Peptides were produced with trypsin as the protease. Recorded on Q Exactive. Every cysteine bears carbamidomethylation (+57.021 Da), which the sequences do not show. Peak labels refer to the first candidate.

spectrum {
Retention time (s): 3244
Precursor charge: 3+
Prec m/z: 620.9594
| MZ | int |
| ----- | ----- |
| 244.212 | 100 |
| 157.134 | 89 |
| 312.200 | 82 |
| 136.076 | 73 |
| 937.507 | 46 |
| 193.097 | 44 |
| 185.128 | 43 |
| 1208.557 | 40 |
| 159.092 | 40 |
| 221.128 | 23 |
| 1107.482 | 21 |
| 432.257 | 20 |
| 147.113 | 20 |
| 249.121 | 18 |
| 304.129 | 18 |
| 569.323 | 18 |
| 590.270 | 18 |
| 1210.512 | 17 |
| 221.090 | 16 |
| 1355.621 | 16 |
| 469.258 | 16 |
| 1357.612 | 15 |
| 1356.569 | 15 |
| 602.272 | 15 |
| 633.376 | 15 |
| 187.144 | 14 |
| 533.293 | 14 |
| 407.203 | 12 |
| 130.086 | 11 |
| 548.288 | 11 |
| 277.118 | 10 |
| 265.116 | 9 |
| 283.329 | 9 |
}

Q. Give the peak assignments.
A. 147.113 y1 +K; 432.257 y3 +WV; 569.323 y4 +H; 1107.482 y8; 1208.557 y9 +T; 1355.621 y10 +F; 185.128 b2 +AL; 130.086 y1-NH3; 157.134 a2; 193.097 int(GY-CO); 221.090 int(GY); 221.128 int(TF-CO); 249.121 int(TF); 136.076 Y immonium; 159.092 W immonium

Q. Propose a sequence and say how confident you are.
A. ALGYTFTDYEMHWVK
Conf.: secure

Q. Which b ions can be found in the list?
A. b2.